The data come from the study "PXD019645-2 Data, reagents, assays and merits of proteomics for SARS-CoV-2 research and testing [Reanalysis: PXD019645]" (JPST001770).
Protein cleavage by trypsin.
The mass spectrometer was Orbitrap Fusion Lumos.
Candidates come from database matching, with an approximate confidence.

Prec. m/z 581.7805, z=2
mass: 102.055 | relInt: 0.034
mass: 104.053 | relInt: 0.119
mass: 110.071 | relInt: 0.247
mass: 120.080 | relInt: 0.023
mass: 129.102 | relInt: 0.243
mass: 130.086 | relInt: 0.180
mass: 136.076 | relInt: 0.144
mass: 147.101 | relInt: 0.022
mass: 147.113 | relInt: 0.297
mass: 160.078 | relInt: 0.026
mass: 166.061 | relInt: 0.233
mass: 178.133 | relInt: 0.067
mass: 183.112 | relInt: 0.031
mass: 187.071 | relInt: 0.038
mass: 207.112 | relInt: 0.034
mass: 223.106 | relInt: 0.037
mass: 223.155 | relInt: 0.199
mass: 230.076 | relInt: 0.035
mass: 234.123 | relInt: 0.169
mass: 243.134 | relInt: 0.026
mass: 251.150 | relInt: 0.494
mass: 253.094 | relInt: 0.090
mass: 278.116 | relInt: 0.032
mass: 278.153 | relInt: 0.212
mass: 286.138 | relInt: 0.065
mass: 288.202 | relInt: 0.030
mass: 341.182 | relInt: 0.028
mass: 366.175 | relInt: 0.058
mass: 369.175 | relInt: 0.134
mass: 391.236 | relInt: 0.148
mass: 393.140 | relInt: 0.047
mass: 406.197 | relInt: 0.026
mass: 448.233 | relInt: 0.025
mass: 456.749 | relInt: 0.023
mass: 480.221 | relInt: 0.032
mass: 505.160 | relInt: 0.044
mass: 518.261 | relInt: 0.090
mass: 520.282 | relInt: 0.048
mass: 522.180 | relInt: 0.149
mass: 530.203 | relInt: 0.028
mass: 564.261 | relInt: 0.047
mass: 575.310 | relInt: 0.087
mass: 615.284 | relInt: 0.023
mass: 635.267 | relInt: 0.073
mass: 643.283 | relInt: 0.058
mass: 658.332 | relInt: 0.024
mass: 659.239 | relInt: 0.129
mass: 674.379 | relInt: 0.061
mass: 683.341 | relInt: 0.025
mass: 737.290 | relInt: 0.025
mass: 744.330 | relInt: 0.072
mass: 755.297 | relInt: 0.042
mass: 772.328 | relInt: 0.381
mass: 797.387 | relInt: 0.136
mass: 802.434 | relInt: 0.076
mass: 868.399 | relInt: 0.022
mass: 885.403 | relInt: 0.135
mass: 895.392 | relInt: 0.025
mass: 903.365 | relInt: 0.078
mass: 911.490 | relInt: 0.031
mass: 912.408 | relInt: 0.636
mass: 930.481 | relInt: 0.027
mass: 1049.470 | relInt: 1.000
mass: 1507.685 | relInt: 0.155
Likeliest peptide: LHDNYELMK, confident, 99%
Chemical formula: C51H79N13O16S; Bond coverage: 8 of 8; Order not fixed by the main ion series: none
Matched peaks: 1049.470 (y8), 912.408 (y7), 251.150 (b2), 772.328 (b6), 147.113 (y1), 110.071 (imm(H)), 129.102 (y1-H2O), 278.153 (y2), 223.155 (a2), 130.086 (y1-NH3), 522.180 (int DNYE), 391.236 (y3), 136.076 (imm(Y)), 797.387 (y6), 885.403 (b7), 104.053 (imm(M)), 253.094 (int HD), 744.330 (a6), 366.175 (b3), 643.283 (b5), 520.282 (y4), 393.140 (int DNY), 755.297 (b6-NH3), 230.076 (int DN), 102.055 (imm(E)), 480.221 (b4), 243.134 (int EL), 406.197 (int YEL), 683.341 (y5), 895.392 (y7-NH3), 615.284 (a5)